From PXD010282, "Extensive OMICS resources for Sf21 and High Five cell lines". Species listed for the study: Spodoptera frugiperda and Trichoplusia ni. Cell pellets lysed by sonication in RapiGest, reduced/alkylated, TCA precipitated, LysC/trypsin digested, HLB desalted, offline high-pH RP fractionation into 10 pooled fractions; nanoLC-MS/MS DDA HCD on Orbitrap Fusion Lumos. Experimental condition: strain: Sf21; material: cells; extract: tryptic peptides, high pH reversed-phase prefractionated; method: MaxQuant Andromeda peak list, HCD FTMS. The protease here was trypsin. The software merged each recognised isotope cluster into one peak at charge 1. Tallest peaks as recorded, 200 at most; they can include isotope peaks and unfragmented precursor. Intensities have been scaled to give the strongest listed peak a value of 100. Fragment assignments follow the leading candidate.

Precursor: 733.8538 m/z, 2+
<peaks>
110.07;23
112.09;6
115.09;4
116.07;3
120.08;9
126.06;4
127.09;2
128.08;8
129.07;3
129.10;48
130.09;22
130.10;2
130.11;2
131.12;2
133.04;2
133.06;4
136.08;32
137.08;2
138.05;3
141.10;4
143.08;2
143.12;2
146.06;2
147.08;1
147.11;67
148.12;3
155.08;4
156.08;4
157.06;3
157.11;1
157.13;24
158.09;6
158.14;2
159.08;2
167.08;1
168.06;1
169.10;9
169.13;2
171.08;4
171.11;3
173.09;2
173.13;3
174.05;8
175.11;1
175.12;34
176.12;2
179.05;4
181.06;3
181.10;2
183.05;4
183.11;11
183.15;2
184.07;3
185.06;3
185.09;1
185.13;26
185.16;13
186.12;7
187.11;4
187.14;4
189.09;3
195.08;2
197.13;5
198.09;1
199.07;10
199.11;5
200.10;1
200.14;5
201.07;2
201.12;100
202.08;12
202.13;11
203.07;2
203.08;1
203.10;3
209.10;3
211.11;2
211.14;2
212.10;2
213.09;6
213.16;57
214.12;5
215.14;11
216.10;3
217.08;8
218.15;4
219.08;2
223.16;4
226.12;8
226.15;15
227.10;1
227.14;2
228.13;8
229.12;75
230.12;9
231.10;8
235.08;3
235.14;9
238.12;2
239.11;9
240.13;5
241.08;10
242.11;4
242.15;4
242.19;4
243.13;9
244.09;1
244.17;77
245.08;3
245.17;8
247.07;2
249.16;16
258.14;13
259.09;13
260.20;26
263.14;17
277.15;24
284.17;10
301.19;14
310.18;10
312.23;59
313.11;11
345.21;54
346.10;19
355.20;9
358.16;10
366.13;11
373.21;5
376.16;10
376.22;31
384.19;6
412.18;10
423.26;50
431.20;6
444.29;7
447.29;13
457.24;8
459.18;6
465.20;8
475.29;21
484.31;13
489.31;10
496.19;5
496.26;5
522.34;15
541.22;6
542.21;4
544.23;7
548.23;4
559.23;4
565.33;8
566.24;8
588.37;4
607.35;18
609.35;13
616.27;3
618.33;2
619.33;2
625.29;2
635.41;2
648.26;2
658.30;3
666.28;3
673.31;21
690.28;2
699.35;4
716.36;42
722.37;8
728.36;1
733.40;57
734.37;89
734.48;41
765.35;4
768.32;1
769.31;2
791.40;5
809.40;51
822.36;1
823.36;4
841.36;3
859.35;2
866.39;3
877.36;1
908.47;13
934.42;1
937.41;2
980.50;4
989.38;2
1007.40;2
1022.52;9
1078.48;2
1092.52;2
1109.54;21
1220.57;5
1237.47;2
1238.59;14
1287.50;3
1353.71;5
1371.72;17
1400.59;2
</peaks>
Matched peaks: 147.11: y1; 244.17: y2; 345.21: y3; 444.29: y4; 607.35: y5; 722.37: y6; 809.40: y7; 908.47: y8; 1022.52: y9; 1109.54: y10; 1238.59: y11; 229.12: b2; 358.16: b3; 559.23: b5; 658.30: b6; 129.10: y1-H2O; 130.09: y1-NH3; 226.15: y2-H2O; 227.14: y2-NH3; 791.40: y7-H2O; 1092.52: y10-NH3; 1220.57: y11-H2O; 211.11: b2-H2O; 541.22: b5-H2O; 542.21: b5-NH3; 201.12: a2; 366.13: internal SDY; 465.20: internal VSDY; 136.08: immonium Y; 130.11: y1-H2O 13C; 137.08: immonium Y 13C; 148.12: y1 13C; 202.13: a2 13C; 230.12: b2 13C; 245.17: y2 13C
ID: VEESNVSDYVTPK, probability 99%
Modified residues: none
Error: -0.4 ppm
Explained intensity: 34%
Bonds covered: 11 of 12
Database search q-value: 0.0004
Protein's organism: Spodoptera frugiperda
Residues the ladder does not order: V1-E2